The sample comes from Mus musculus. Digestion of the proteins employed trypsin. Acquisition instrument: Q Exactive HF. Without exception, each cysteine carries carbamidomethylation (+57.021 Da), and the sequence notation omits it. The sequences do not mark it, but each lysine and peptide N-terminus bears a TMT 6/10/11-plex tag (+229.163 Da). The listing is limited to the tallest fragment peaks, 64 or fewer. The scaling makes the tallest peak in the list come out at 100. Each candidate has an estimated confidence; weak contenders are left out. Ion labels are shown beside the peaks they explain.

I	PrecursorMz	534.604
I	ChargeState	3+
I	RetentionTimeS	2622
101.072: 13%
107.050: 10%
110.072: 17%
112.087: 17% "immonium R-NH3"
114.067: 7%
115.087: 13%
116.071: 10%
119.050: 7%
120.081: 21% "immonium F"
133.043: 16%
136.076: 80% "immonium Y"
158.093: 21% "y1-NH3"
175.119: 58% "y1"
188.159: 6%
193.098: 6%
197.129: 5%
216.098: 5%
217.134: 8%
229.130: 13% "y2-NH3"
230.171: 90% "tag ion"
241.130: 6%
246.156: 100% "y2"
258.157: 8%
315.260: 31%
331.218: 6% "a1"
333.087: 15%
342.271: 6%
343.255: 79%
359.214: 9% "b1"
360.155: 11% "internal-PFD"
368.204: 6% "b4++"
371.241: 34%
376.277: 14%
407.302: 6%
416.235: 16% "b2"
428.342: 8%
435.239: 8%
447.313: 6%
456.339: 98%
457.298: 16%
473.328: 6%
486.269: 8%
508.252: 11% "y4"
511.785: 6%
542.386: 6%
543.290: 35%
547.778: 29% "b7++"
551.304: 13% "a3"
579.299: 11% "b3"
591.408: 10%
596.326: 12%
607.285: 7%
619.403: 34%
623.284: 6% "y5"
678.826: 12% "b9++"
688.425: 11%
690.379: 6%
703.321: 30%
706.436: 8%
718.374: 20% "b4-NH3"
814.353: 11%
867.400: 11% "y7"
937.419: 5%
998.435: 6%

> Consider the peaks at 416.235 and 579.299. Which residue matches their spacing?
The peaks are 163.064 apart, matching tyrosine (Y) with residue mass 163.063.

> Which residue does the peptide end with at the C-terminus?
Arginine, symbol R.

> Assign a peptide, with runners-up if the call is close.
EGYRPFDFDAR
Estimated probability: 0.99

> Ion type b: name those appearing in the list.
b1, b2, b3, b4, b7 and b9.

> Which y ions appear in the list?
y1, y2, y4, y5 and y7.

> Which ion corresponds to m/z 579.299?
Ion b3 is the peak at m/z 579.299: the first 3 residues (EGY), charge 1+.

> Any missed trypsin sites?
Missed sites: 0.